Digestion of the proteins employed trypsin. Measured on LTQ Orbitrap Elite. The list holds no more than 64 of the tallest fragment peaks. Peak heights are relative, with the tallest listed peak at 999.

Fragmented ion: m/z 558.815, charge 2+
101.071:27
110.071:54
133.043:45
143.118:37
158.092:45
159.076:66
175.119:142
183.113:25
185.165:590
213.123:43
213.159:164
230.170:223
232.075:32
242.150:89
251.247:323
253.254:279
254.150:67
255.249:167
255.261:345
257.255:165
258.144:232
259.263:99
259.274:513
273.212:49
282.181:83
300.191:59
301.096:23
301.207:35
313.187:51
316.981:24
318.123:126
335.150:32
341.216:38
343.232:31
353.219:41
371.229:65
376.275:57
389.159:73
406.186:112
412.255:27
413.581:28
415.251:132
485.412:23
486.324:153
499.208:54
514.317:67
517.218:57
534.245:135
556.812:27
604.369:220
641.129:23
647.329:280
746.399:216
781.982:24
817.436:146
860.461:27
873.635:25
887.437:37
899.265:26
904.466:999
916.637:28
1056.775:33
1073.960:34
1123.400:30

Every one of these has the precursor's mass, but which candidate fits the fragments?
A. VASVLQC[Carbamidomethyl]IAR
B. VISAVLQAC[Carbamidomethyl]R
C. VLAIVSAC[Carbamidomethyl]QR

B, namely VISAVLQAC[Carbamidomethyl]R.

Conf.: confident
Fragment ions: 101.071 (Q immonium); 133.043 (C(cam) immonium); 158.092 (y1-NH3); 159.076 (internal SA); 175.119 (y1); 185.165 (a2); 213.159 (b2); 232.075 (internal AC[Carbamidomethyl]); 242.150 (internal LQ); 258.144 (internal SAV); 282.181 (b3-H2O); 300.191 (b3); 313.187 (internal LQA); 318.123 (y2-NH3); 335.150 (y2); 341.216 (internal VLQ); 343.232 (a4); 353.219 (b4-H2O); 371.229 (b4); 389.159 (y3-NH3); 406.186 (y3); 412.255 (internal AVLQ); 517.218 (y4-NH3); 534.245 (y4); 647.329 (y5); 746.399 (y6); 817.436 (y7); 887.437 (y8-NH3); 904.466 (y8)